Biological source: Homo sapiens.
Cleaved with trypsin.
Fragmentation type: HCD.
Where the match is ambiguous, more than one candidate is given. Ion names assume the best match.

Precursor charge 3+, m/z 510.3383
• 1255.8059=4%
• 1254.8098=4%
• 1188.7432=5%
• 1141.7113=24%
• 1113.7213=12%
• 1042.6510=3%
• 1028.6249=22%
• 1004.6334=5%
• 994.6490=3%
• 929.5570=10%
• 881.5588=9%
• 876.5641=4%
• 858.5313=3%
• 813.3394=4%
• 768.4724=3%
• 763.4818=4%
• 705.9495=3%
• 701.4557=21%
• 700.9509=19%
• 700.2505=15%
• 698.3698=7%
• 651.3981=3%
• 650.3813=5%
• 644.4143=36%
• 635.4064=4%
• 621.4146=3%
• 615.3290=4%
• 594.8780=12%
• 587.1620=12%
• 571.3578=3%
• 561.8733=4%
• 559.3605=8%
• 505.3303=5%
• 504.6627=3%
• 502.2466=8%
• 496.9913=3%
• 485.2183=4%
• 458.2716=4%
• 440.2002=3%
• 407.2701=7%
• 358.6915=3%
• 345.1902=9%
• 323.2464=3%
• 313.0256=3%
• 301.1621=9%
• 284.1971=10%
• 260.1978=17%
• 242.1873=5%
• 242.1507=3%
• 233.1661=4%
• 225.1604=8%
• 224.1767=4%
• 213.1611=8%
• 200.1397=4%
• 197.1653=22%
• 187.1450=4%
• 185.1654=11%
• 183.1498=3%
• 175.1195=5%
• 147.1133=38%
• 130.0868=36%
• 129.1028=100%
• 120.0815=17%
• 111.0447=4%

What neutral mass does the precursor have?
A neutral mass of 1527.993 Da follows from (m/z − 1.00728) × 3.

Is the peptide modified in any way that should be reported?
No, there is none to report.

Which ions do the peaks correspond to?
120.0815,F immonium
129.1028,y1-H2O
130.0868,y1-NH3
147.1133,y1
224.1767,b2-H2O
225.1604,b2-NH3
242.1873,b2
260.1978,y2
284.1971,internal-LVA
323.2464,b3-H2O
407.2701,y3
504.6627,precursor-NH3 3+
505.3303,b9 2+
559.3605,y9 2+
561.8733,b10 2+
594.8780,y10 2+
635.4064,b11 2+
644.4143,y11 2+
700.9509,y12 2+
701.4557,y12 2+ 13C
763.4818,y6
876.5641,y7
1004.6334,y8
1188.7432,y10

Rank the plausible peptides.
- KLVALQLRSIFIK (99%)

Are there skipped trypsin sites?
Total missed: 2 (after K1 and R8).

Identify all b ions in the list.
b2, b9, b10 and b11.

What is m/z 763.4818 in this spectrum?
At m/z 763.4818: y6, corresponding to the last 6 residues (RSIFIK), charge 1+.